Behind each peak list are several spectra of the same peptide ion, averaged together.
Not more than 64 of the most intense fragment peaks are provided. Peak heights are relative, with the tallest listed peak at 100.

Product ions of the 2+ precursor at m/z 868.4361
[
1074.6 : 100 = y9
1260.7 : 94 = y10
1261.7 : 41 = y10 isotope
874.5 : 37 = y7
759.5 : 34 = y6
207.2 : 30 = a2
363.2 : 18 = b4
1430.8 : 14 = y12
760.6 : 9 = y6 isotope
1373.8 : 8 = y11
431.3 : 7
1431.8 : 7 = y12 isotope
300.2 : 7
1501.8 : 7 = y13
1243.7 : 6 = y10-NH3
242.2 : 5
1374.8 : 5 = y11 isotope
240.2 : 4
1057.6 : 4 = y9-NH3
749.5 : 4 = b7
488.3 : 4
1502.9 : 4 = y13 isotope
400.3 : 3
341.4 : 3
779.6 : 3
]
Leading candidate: SFAGLWSLDNEEIVR
Probability correct: 99%
Modified residues: none
Monoisotopic mass: 1734.8577 Da
Intensity explained: 92%
Residues whose order the peaks leave open: S1-F2, N10-R15

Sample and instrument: Organism: Zea mays. The technique used to fragment the peptides was HCD. Fragment masses are of low resolution, good to about 0.5 m/z.